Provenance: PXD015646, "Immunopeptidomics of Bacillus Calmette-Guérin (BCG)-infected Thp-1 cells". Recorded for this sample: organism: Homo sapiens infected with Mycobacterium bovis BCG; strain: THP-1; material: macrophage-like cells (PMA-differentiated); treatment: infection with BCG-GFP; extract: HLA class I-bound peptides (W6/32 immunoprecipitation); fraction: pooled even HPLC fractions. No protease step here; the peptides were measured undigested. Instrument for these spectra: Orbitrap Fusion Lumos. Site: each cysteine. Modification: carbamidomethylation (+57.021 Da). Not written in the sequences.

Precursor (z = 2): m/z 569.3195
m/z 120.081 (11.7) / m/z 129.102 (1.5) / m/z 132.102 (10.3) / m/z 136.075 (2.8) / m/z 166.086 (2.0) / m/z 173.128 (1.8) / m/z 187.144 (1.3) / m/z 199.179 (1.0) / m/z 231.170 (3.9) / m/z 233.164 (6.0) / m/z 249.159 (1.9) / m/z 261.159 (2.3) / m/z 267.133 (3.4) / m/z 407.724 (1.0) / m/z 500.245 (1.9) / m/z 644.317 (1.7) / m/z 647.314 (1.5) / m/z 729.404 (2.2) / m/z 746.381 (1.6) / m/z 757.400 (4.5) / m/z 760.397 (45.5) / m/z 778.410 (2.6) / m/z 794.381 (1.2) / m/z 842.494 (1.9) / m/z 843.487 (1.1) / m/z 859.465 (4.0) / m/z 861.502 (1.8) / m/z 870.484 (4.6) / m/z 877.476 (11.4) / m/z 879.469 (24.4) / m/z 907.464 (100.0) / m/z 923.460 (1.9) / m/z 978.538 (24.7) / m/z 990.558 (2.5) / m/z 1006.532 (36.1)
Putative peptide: FLVREDFVL, probability 0.98
PTMs: none | Precursor mass error: +1.3 ppm | Bond coverage: 6 of 8 | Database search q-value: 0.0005 | Source protein: Cathepsin G (CTSG, P08311) | Measured neutral mass: 1136.624 Da | Residues the ladder does not order: R4-D6
Interpreted peaks: y1 at 132.102 | y2 at 231.170 | y6 at 778.410 | y7 at 877.476 | y8 at 990.558 | b2 at 261.159 | b6 at 760.397 | b7 at 907.464 | b8 at 1006.532 | y7-H2O at 859.465 | a2 at 233.164 | a7 at 879.469 | a8 at 978.538 | int(VRED) at 500.245 | imm(F) at 120.081